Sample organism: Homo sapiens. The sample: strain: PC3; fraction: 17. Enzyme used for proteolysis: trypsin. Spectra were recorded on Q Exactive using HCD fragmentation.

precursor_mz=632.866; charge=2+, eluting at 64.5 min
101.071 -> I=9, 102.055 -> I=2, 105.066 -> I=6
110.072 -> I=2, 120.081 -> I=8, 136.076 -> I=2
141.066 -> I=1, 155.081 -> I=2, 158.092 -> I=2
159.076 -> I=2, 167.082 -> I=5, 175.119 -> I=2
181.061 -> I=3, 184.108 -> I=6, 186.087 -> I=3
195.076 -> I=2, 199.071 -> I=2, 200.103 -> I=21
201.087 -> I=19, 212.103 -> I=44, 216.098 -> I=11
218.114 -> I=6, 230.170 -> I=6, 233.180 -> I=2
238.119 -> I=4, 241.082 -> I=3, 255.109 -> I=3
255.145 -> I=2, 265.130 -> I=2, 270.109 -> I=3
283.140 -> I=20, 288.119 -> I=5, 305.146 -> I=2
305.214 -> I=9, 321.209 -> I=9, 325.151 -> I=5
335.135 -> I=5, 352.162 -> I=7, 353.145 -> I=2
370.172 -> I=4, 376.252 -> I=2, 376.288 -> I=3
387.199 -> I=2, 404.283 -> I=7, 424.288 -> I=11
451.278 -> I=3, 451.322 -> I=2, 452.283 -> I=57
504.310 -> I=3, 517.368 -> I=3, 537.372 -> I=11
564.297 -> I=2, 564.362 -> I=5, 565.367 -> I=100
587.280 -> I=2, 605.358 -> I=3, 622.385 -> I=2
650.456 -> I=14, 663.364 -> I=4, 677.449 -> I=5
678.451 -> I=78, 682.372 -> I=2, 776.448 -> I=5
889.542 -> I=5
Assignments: y2 (218.11); y3 (305.15); y6 (587.28); b1 (452.28); b2 (565.37); b3 (678.45); b5 (889.54); y2-H2O (200.10); y2-NH3 (201.09); y3-NH3 (288.12); a1 (424.29); a2 (537.37); a3 (650.46); int AS-H2O (141.07); int NA-CO (158.09); int AS (159.08); int PN-CO (184.11); int NA (186.09); int PN (212.10); int SQ (216.10); int PNA (283.14); int PNAS (370.17); Imm-Q (101.07); Imm-F (120.08); tag ion (305.21)
Rank 1: [+304.2071]-FLIPNASQA, probability 98%
Elemental formula: C52[13C]7H94N12[15N]2O16; Calculated monoisotopic mass: 1263.7148 Da; Cleavages seen: 6 of 8; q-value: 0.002; Protein: 14-3-3 protein zeta/delta (YWHAZ, P63104); Protein positions: 104-112; Peptide ends: one end was not made by the enzyme; Order not fixed by the main ion series: P4-N5, Q8-A9